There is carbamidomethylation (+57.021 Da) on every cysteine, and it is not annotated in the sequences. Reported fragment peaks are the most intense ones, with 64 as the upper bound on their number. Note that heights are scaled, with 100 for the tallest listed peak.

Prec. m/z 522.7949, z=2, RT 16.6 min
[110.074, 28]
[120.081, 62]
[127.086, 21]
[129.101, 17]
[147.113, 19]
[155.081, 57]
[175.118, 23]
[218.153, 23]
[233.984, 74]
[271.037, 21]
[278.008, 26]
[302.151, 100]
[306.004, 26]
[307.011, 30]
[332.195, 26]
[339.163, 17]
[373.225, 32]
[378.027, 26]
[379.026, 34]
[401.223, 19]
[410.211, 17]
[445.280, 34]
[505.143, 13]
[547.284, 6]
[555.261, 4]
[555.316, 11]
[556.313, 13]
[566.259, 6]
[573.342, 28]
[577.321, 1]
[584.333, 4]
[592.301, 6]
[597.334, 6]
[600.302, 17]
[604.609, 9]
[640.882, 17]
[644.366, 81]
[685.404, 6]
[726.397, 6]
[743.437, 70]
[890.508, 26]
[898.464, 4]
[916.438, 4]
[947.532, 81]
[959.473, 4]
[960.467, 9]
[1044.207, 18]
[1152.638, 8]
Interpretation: PGFVAQLNAK
Confidence in the match: very strong, 99%
Close rivals: none
Bonds covered: 9 of 9
Residues the ladder does not order: none
Assigned peaks: {"b3": 302.151, "y6": 644.366, "y9": 947.532, "y7": 743.437, "F immonium": 120.081, "b2": 155.081, "y4": 445.280, "a4": 373.225, "y5": 573.342, "y3": 332.195, "y8": 890.508, "y2": 218.153, "a2": 127.086, "b4": 401.223, "y1": 147.113, "y1-H2O": 129.101, "b6": 600.302, "y5-NH3": 556.313, "b9": 898.464}

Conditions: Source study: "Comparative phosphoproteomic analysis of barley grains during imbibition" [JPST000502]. Recorded for this sample: organism: Hordeum vulgare; strain: Golden Promise; material: embryo; extract: phosphopeptide enrichment (HAMMOC, titania). The sample was digested using trypsin. The spectra were recorded on TripleTOF 5600.